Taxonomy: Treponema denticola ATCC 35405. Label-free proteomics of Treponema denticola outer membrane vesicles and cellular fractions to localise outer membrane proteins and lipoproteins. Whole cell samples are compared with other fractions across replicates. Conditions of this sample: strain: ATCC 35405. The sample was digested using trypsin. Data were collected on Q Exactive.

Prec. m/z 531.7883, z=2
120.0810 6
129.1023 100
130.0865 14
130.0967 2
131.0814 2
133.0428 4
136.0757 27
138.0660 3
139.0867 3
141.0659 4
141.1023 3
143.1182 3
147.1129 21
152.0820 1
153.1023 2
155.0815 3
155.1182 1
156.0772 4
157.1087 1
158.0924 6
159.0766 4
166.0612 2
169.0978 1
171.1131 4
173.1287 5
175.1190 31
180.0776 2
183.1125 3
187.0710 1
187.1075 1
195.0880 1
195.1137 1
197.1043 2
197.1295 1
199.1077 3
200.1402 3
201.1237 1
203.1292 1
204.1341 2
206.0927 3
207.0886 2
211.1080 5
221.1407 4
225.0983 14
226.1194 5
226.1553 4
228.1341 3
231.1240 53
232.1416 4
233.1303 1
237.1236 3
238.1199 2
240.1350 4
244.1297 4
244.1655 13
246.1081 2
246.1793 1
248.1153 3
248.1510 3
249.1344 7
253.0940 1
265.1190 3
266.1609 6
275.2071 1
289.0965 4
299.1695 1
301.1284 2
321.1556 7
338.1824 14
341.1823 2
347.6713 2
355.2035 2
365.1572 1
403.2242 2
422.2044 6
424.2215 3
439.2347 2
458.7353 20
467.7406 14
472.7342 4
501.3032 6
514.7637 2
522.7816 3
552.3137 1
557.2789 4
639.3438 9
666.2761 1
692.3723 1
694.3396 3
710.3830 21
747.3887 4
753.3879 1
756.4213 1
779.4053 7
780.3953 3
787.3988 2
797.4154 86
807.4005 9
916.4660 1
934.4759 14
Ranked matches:
#1 KHSASLTYR, confident
Modified residues: none
Molecular formula: C46H75N15O14
Cleavages seen: 8 of 8
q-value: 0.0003
Protein: Capsule assembly Wzi family protein (TDE_1234, Q73NC1)
Peak annotations:
797.4154  y7
175.1190  y1
136.0757  immonium Y
710.3830  y6
458.7353  y8-H2O++
338.1824  y2
225.0983  int. HS
467.7406  y8++
934.4759  y8
639.3438  y5
779.4053  y7-H2O
321.1556  y2-NH3
249.1344  b2-NH3
266.1609  b2
422.2044  y3-NH3
158.0924  y1-NH3
173.1287  int. SL-CO
141.0659  int. SA-H2O
159.0766  int. SA
265.1190  int. TY
237.1236  int. TY-CO
522.7816  precursor-H2O++
780.3953  y7-NH3
248.1510  b2-H2O
183.1125  int. SL-H2O
439.2347  y3
207.0886  int. HS-H2O
197.1043  int. HS-CO
131.0814  int. SA-CO
246.1081  int. SAS
692.3723  y6-H2O
552.3137  y4
916.4660  y8-H2O
201.1237  int. SL
157.1087  y1-H2O